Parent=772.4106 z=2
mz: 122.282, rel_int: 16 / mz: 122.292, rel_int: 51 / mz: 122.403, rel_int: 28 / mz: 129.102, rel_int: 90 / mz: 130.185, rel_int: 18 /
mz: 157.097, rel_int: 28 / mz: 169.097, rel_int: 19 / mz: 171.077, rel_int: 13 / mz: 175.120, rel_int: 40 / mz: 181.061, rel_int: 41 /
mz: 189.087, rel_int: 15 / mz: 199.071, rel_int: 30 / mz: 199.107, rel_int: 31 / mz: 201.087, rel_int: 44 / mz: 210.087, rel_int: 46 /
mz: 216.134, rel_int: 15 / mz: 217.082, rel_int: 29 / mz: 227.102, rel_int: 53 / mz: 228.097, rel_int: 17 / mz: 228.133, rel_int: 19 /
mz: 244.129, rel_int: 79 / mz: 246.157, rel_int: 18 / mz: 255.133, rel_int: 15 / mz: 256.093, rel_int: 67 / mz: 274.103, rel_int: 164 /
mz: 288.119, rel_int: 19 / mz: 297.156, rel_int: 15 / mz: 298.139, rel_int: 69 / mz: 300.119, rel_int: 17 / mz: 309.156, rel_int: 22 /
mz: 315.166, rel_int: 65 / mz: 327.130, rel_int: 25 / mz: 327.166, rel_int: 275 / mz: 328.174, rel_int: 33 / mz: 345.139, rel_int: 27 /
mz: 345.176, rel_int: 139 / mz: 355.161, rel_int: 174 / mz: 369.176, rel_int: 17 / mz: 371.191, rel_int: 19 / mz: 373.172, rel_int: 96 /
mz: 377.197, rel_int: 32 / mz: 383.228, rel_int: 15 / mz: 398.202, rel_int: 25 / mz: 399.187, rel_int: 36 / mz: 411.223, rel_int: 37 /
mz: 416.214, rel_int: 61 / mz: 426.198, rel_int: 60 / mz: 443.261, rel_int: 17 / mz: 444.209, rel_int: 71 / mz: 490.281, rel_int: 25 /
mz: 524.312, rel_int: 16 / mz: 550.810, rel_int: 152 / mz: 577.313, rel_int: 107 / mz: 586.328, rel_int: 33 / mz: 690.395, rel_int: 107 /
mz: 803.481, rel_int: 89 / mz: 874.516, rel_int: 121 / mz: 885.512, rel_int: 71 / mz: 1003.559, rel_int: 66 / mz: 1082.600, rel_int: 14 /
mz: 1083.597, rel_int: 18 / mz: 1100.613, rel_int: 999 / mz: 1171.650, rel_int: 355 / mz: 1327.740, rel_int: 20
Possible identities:
  ESGVAPEALLSLMAR	0.99
Modified residues: none
Bond coverage: 13 of 14
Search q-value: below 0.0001
Taxon: Paracoccus denitrificans
Residues the ladder does not order: E1-S2
Identified fragments:
| m/z | ion |
|---|---|
| 175.120 | y1 |
| 246.157 | y2 |
| 377.197 | y3 |
| 490.281 | y4 |
| 577.313 | y5 |
| 690.395 | y6 |
| 803.481 | y7 |
| 874.516 | y8 |
| 1003.559 | y9 |
| 1100.613 | y10 |
| 550.810 | y10^2 |
| 1171.650 | y11 |
| 586.328 | y11^2 |
| 1327.740 | y13 |
| 217.082 | b2 |
| 274.103 | b3 |
| 373.172 | b4 |
| 444.209 | b5 |
| 1082.600 | y10-H2O |
| 199.071 | b2-H2O |
| 256.093 | b3-H2O |
| 355.161 | b4-H2O |
| 426.198 | b5-H2O |
| 189.087 | a2 |
| 345.176 | a4 |
| 416.214 | a5 |
| 129.102 | GV-CO internal |
| 157.097 | GV internal |
| 169.097 | AP internal |
| 199.107 | PE-CO internal |
| 201.087 | EA internal |
| 227.102 | PE internal |
| 228.133 | GVA internal |
| 244.129 | SGV internal |
| 298.139 | APE internal |
| 315.166 | SGVA internal |
| 369.176 | APEA internal |
| 411.223 | PEAL internal |
| 1083.597 | y10-H2O iso1 |

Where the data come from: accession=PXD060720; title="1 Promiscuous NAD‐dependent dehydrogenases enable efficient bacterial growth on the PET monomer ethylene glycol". The sample under study is from Paracoccus denitrificans SD1. Sample details: material: cells. Protease for the digest: trypsin. Instrument used: Orbitrap Exploris 480. Fragmentation used: HCD.